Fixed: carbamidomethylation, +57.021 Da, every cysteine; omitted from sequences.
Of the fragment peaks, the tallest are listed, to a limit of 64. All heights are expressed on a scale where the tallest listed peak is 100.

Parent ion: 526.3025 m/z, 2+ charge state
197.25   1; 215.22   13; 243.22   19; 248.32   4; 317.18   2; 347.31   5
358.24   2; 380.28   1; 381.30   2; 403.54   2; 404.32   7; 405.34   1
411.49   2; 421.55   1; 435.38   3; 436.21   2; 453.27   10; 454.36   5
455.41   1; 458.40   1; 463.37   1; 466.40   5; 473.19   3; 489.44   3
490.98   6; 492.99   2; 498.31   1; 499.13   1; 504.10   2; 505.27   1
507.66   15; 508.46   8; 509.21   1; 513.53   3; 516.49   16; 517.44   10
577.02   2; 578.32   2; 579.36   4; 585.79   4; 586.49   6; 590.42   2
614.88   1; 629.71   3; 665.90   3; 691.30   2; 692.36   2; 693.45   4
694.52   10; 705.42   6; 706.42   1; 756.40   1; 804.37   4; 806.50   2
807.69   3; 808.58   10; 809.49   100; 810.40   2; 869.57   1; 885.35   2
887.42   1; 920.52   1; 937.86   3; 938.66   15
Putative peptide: IEDDILVTK(+6)
How sure: almost certain
Mods: a heavy SILAC label on K9 | Molecular formula: C40[13C]6H80N10O17 | Monoisotopic mass: 1050.5904 Da | Mass error: +0.0 ppm | Share of listed intensity explained: 49% | Bonds covered: 5 of 8 | Organism: Saccharomyces cerevisiae | Measured neutral mass: 1050.590 Da | Stretches of unproven order: L6-K9
What each peak is:
466.40  y4
579.36  y5
694.52  y6
809.49  y7
938.66  y8
243.22  b2
358.24  b3
473.19  b4
586.49  b5
215.22  a2
810.40  y7 M+1

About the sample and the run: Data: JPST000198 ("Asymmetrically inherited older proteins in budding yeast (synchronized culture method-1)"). The biological material was derived from Saccharomyces cerevisiae. The study looks for older proteins that are asymmetrically kept by budding yeast mother cells during division. Cells were synchronized in G1 with alpha-factor mating pheromone, then grown through one cycle while newly made proteins were labelled with a stable isotope amino acid. Mother and daughter cells were then separated and analysed in three datasets, each split into fractions. The sample was digested using trypsin. Data were collected on LTQ Orbitrap. Fragment masses are of low resolution, good to about 0.5 m/z.